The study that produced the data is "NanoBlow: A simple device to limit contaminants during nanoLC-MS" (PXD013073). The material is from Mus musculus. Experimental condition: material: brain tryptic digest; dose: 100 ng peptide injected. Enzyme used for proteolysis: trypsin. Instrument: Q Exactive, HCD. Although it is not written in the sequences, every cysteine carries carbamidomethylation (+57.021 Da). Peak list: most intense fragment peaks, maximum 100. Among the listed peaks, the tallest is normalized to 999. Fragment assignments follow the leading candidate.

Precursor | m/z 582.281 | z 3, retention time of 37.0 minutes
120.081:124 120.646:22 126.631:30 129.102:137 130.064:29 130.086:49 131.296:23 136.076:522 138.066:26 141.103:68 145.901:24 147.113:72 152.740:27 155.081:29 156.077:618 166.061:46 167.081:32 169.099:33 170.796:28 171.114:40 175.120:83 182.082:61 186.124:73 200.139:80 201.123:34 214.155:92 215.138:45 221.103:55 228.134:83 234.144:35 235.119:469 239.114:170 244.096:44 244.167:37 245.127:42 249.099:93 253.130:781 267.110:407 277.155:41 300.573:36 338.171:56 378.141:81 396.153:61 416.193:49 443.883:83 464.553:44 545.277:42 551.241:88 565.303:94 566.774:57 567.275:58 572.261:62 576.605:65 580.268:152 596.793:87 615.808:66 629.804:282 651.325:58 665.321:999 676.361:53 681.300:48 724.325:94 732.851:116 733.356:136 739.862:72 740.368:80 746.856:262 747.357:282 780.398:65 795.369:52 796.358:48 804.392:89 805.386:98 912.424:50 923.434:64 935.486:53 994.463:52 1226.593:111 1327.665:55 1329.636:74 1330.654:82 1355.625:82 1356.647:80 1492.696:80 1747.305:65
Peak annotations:
120.081: imm(F)
136.076: imm(Y)
138.066: y1-H2O
156.077: y1
171.114: VA internal
235.119: y2-H2O
239.114: a2
245.127: PF internal
249.099: b2-H2O
253.130: y2
267.110: b2
378.141: b3-H2O
396.153: b3
416.193: y3
576.605: precursor-NH3+++
580.268: b9++
629.804: b10++
665.321: b11++
739.862: y12++
740.368: y12++ isotope
746.856: b12++
747.357: b12++ isotope
795.369: b13++
804.392: y13++
994.463: b8-H2O
1329.636: b11
1492.696: b12
Candidates:
* HEEHERPPFVAYPH, near certain
Molecular formula: C80H109N23O22
Monoisotopic mass: 1743.8118 Da
Bonds covered: 8 of 13
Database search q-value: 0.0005
Protein match: Cytochrome c oxidase subunit 6A1, mitochondrial (Cox6a1, P43024)
Location: 65-78
Protein's organism: Mus musculus
Precursor neutral mass: 1743.821 Da
Cleavage: one end was not made by the enzyme
Residues the ladder does not order: H4-F9